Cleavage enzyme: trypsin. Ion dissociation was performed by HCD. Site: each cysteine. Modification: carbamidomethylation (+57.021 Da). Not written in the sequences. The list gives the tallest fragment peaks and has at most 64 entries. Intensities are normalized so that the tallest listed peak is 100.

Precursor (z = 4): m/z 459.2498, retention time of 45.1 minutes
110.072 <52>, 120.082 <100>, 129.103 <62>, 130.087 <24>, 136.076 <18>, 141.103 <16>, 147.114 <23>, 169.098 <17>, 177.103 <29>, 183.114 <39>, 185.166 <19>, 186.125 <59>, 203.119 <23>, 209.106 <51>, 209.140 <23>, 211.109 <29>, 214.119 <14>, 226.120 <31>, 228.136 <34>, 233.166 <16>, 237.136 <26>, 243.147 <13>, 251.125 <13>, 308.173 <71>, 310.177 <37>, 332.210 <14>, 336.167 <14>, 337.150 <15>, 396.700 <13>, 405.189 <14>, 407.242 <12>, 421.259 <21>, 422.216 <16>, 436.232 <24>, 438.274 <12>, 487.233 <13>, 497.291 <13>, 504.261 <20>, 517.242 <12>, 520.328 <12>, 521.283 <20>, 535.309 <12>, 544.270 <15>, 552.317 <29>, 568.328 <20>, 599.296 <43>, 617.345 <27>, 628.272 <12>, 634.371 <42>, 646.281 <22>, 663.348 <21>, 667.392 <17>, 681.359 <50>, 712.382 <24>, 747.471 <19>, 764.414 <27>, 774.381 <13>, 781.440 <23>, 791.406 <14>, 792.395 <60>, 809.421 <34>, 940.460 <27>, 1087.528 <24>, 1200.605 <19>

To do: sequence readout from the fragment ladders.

Precursor: m/z 459.2498; charge: 4+; neutral mass: 1832.970 Da.

With water plus a proton (19.018) as the starting point, the y ladder from the C-terminus reads:
y1 147.114: +128.096 = K
y2 310.177: +163.063 = Y
y3 438.274: +128.097 = K
y4 552.317: +114.043 = N
y5 681.359: +129.042 = E
y6 809.421: +128.062 = Q
y7 940.460: +131.039 = M
y8 1087.528: +147.068 = F
y9 1200.605: +113.077 = L/I
Delta (MH+ - last y): 633.37 = a stretch of undetermined residues

b series, read from the N-terminus, beginning at a proton (1.007):
b2 228.136: +227.129 = possibly A + R, or L/I + N, or Q + V (order not shown)
b 634.371: +406.235 = a stretch of undetermined residues

Together the steps give [gap 227.129][gap 406.235]LFMQENKYK, with each open stretch written as its mass. Read L as L or I.

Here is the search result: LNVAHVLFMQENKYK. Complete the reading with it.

227.129 Da is LN, whose residues add up to 227.127.
406.235 Da is VAHV, whose residues add up to 406.233.
Total: 1832.961 Da calculated, 1832.970 Da from the precursor.

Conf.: 99%
Marked peaks: 110.07 = imm(H); 120.08 = imm(F); 129.10 = y1-18; 130.09 = y1-17; 136.08 = imm(Y); 147.11 = y1; 186.13 = internal NV-28; 209.11 = internal AH; 209.14 = internal HV-28; 211.11 = b2-17; 214.12 = internal NV; 228.14 = b2; 237.14 = internal HV; 243.15 = internal NK; 308.17 = internal VAH; 310.18 = y2; 396.70 = y6-17(2+); 407.24 = internal VAHV; 421.26 = internal AHVL; 422.22 = internal NVAH; 438.27 = y3; 497.29 = internal HVLF; 544.27 = y8(2+); 552.32 = y4; 617.35 = b6-17; 634.37 = b6; 663.35 = y5-18; 681.36 = y5; 791.41 = y6-18; 792.40 = y6-17; 809.42 = y6; 940.46 = y7; 1087.53 = y8; 1200.61 = y9